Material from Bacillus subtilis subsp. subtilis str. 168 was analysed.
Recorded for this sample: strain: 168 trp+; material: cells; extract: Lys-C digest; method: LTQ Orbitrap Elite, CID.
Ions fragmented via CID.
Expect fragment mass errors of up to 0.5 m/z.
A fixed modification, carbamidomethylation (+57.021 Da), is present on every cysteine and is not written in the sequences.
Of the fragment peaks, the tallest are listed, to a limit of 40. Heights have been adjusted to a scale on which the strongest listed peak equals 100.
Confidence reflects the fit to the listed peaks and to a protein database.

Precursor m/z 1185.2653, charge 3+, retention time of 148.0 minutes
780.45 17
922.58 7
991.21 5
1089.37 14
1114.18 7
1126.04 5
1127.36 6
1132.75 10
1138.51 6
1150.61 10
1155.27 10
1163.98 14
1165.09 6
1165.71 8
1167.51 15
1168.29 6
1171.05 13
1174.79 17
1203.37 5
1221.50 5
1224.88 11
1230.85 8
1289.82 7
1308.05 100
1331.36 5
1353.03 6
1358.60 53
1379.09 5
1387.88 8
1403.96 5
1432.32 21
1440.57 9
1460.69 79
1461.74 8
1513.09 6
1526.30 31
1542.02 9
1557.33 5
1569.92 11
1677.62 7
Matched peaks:
780.45 → y6
922.58 → b9-H2O
991.21 → b20^2+
1089.37 → y20^2+
1150.61 → b11
1167.51 → y22^2+
1174.79 → y10
1221.50 → b12
1289.82 → y11
1308.05 → y25^2+
1331.36 → b27^2+
1358.60 → y26^2+
1387.88 → b28^2+
1460.69 → y28^2+
1677.62 → y32^2+
Possible identities:
1. SIDTSMGFTPLAGVAMGTRSGNIDPALIPYIMEK	90%
Modified residues: none
Explained intensity: 60%
Bond coverage: 12 of 33
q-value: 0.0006
Source protein: Acetate kinase (ackA, P37877)
Order taken from the database: S1-I2, D3-M6, G7-F8, P10-L11, G13-V14, A15-S20, G21-I23, P25-L27, P29-K34